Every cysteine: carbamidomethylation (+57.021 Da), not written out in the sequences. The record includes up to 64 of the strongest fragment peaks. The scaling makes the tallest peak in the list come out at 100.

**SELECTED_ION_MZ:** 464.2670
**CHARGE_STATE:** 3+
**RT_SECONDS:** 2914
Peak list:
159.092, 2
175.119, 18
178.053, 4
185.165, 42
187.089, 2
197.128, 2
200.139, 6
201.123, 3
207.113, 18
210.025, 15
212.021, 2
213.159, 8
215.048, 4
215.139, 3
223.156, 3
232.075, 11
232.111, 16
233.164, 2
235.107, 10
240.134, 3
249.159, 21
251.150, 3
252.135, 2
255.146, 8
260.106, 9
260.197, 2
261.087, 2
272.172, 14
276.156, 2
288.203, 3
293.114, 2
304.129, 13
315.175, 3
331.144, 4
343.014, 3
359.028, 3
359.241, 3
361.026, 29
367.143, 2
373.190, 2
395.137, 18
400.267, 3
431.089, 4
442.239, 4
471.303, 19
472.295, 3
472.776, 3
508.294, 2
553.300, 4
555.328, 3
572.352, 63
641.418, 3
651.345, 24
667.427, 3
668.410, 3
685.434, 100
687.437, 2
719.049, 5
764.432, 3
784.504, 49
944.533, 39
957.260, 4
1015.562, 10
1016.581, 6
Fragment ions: 175.12 is y1, 272.17 is y2, 400.27 is y3, 471.30 is y4, 572.35 is y5, 685.43 is y6, 784.50 is y7, 944.53 is y8, 1015.56 is y9, 508.29 is y9++, 213.16 is b2, 255.15 is y2-NH3, 555.33 is y5-NH3, 667.43 is y6-H2O, 668.41 is y6-NH3, 185.17 is a2, 197.13 is internal LT-H2O, 200.14 is internal AK, 207.11 is internal YA-CO, 215.14 is internal LT, 232.08 is internal AC, 232.11 is internal CV-CO, 235.11 is internal YA, 260.11 is internal CV, 331.14 is internal ACV, 373.19 is internal CVL, 395.14 is internal YAC
Sequences that fit:
#1 VLYACVLTAKPR (0.99)
Calculated monoisotopic mass: 1389.7802 Da
Precursor mass error: -0.8 ppm
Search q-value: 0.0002
Residues the ladder does not order: V1-L2

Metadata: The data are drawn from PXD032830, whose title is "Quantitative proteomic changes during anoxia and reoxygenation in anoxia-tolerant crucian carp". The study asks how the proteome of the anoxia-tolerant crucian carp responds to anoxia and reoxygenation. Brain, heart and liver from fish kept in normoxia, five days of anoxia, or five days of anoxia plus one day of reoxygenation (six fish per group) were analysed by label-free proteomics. Conditions of this sample: organism: Carassius carassius. The enzyme used for digestion was trypsin. Measurements were performed with Q Exactive as the instrument.